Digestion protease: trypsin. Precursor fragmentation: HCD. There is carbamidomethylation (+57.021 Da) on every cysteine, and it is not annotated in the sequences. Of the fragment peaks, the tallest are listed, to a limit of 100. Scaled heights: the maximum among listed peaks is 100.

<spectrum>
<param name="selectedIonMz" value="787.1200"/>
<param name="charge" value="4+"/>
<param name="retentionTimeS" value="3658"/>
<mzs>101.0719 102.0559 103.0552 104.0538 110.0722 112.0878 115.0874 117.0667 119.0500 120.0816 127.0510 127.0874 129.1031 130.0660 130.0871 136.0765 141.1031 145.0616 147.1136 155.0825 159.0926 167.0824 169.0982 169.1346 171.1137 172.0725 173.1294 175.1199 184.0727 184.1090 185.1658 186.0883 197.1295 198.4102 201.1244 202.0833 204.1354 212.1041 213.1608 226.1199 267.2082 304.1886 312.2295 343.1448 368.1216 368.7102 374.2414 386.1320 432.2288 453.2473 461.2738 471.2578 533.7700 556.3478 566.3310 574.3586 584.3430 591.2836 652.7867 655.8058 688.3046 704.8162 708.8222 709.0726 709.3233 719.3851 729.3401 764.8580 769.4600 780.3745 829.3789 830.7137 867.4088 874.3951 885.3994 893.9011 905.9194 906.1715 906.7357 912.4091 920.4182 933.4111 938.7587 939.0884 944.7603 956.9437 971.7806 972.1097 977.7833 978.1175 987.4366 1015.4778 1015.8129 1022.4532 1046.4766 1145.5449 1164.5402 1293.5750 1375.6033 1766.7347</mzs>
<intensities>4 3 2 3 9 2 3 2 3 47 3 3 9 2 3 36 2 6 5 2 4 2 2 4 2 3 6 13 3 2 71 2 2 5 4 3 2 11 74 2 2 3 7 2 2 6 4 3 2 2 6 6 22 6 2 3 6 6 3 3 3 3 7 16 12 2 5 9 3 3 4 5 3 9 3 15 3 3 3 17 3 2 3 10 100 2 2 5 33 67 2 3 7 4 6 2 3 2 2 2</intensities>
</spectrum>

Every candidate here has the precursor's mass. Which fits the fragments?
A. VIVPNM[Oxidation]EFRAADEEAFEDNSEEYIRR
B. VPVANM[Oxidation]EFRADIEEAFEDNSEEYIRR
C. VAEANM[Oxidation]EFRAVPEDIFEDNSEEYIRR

(A)
The number of matched b and y ions is 13 for A, 11 for B and 8 for C.

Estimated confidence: confident, 99%
Assigned peaks: 102.0559 is immonium E; 104.0538 is immonium M; 112.0878 is immonium R-NH3; 120.0816 is immonium F; 136.0765 is immonium Y; 175.1199 is y1; 185.1658 is a2; 213.1608 is b2; 304.1886 is y4^2; 312.2295 is b3; 368.7102 is y5^2; 533.7700 is y8^2; 591.2836 is y9^2; 655.8058 is y10^2; 719.3851 is y5-NH3; 729.3401 is y11^2; 764.8580 is y12^2; 829.3789 is y13^2; 893.9011 is y14^2; 1022.4532 is y17^2; 1164.5402 is y9-NH3; 1293.5750 is y10-NH3